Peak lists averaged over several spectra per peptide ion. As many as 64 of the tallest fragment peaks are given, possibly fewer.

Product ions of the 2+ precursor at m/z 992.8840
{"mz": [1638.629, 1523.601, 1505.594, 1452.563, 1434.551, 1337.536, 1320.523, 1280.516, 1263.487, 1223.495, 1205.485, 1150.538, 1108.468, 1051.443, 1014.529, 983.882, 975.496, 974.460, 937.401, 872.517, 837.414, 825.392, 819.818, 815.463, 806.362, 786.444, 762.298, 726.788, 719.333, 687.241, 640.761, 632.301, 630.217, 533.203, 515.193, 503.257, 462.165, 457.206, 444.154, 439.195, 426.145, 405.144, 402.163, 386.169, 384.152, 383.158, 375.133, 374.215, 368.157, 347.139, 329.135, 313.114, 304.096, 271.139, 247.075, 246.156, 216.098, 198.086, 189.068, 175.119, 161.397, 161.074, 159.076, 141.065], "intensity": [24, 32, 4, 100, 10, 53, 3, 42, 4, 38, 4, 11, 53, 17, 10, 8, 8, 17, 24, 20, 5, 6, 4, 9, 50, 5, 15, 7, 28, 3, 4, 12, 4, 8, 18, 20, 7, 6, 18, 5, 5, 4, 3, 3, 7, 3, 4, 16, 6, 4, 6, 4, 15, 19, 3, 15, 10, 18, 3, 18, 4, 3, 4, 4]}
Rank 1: GTGMDAN[Deamidated]GGN[Deamidated]GNMSSEEQAR
Match probability: 0.99
Next best: none
Calculated monoisotopic mass: 1983.7534 Da
Intensity explained: 80%
Organism: Escherichia coli
Assigned peaks: y1+ (175.119); y2+ (246.156); y3+ (374.215); y4+ (503.257); y5+ (632.301); y6+ (719.333); y7+ (806.362); y8+ (937.401); y9+ (1051.443); y10+ (1108.468); y11+ (1223.495); y12+ (1280.516); y12++ (640.761); y13+ (1337.536); y14+ (1452.563); y14++ (726.788); y15+ (1523.601); y16+ (1638.629); y16++ (819.818); b2+ (159.076); b3+ (216.098); b4+ (347.139); b5+ (462.165); b6+ (533.203); y11-H2O+ (1205.485); y12-NH3+ (1263.487); y13-NH3+ (1320.523); y14-H2O+ (1434.551); y15-H2O+ (1505.594); b2-H2O+ (141.065); b3-H2O+ (198.086); b5-H2O+ (444.154); b6-H2O+ (515.193); b7-H2O+ (630.217); b8-H2O+ (687.241); precursor-H2O++ (983.882); internal-GM-CO (161.074); internal-GM (189.068); internal-MD (247.075); internal-GMD (304.096); internal-GMDA (375.133); internal-TGMD (405.144)

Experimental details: The analysed material came from Escherichia coli. Note that fragmentation was by HCD.